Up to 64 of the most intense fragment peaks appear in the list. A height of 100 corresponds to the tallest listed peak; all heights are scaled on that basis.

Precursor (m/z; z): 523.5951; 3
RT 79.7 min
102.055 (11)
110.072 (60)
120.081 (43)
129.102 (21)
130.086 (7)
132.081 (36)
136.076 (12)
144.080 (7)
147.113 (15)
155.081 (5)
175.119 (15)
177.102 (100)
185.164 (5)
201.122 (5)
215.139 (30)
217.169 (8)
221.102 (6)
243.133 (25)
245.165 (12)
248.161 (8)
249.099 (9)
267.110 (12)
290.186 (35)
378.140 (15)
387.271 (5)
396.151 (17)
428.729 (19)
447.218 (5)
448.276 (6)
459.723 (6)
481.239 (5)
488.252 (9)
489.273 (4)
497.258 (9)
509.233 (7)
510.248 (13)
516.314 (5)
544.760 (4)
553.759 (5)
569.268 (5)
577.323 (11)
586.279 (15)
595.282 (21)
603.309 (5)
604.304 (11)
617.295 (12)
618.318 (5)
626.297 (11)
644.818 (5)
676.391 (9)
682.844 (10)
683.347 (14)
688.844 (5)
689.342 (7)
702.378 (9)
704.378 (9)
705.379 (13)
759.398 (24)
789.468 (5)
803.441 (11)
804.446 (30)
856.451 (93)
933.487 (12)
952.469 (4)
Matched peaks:
y1 +R 175.119
y3 +VL 387.271
y4 +E 516.314
y6 +GE 702.378
y7 +G 759.398
y8 +P 856.451
y8^2 428.729
y9^2 +H 497.258
y11^2 +EE 626.297
y12^2 +L 682.844
y9-18^2 488.252
y11-18^2 617.295
a1 177.102
a2 290.186
internal PG 155.081
internal LE-28 215.139
internal LE 243.133
internal EH-18 249.099
internal EH 267.110
internal EEH-18 378.140
internal EEH 396.151
internal LEEH 509.233
imm(E) 102.055
imm(H) 110.072
imm(F) 120.081
y12^2 M+1 683.347
Likeliest peptide: (cam)-FLEEHPGGEEVLR
Posterior probability: 85%
Calculated mass: 1567.7631 Da
Error: +0.3 ppm
Share of listed intensity explained: 62%
Cleavages seen: 9 of 12
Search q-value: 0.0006
Species: Mus musculus
Observed mass: 1567.763 Da

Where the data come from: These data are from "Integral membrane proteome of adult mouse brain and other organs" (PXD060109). The sample is from Mus musculus. The sample: genotype: wild type; material: bladder; extract: integral membrane fraction (carbonate-extracted); time: adult. The enzyme used for digestion was trypsin.